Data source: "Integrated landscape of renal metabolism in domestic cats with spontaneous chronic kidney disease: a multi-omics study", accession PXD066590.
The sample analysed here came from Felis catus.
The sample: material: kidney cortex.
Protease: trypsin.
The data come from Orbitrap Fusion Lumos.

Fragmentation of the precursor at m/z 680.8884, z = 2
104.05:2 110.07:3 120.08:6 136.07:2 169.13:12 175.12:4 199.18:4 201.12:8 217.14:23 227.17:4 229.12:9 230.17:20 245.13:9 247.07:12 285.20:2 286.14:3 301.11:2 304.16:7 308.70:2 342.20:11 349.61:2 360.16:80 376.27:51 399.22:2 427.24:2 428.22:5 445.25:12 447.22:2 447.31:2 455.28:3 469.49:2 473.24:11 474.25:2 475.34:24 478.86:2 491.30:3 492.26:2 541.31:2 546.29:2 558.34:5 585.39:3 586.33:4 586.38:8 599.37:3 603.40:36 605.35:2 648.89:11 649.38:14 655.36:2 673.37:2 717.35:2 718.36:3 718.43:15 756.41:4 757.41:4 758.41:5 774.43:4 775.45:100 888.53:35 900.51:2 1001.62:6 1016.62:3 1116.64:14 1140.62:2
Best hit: IMDLLGDQVK(+229.16)
Assignment confidence: almost certain, 99%
Modifications: a TMT 6/10/11-plex tag on K10 | Precursor error: -0.9 ppm | Matched intensity: 78% | Bond coverage: 8 of 9 | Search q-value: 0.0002 | From protein: Amine oxidase (MAOB, A0ABI7VS46) | Position in protein: 223-232 | Order taken from the database: I1-M2
Peak annotations:
376.27  y1
475.34  y2
603.40  y3
718.43  y4
775.45  y5
888.53  y6
1001.62  y7
1116.64  y8
245.13  b2
360.16  b3
473.24  b4
585.39  y3-H2O
586.38  y3-NH3
217.14  a2
445.25  a4
199.18  internal-LL-CO
201.12  internal-DL-CO
227.17  internal-LL
229.12  internal-DL
247.07  internal-MD
286.14  internal-LGD
301.11  internal-GDQ
342.20  internal-DLL
399.22  internal-DLLG
104.05  imm(M)
230.17  tag ion